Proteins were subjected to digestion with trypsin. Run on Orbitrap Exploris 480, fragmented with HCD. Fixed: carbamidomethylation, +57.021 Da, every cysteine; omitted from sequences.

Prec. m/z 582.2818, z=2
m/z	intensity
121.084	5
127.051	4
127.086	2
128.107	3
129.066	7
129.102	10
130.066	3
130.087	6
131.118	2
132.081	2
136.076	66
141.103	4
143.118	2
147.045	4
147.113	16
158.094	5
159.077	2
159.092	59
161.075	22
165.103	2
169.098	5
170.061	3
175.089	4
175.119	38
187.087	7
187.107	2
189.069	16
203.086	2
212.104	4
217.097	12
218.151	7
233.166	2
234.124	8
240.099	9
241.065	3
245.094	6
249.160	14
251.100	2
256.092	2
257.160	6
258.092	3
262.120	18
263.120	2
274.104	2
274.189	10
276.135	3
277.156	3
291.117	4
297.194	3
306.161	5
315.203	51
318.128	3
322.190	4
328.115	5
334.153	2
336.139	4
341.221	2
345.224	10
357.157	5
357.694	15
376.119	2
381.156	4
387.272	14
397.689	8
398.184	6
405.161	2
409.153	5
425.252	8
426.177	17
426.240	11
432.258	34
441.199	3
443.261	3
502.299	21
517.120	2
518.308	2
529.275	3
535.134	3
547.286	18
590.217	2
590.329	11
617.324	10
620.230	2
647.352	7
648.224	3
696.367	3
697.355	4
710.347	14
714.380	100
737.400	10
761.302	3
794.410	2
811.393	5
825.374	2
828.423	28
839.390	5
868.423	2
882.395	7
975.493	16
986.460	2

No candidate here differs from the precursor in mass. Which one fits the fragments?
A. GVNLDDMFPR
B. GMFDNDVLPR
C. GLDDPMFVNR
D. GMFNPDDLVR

(D)
The matched b and y ions number 1 for A, 5 for B, 1 for C and 11 for D.

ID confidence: 0.99
Matched peaks: {"y1-NH3": 158.094, "a2": 161.075, "y1": 175.119, "b2": 189.069, "y2-NH3": 257.160, "y2": 274.189, "b3-H2O": 318.128, "int(PDD)": 328.115, "b3": 336.139, "y6++": 357.694, "y3": 387.272, "int(PDDL)": 441.199, "y4": 502.299, "y5": 617.324, "y6-H2O": 696.367, "y6-NH3": 697.355, "y6": 714.380, "y7-NH3": 811.393, "y7": 828.423, "y8": 975.493}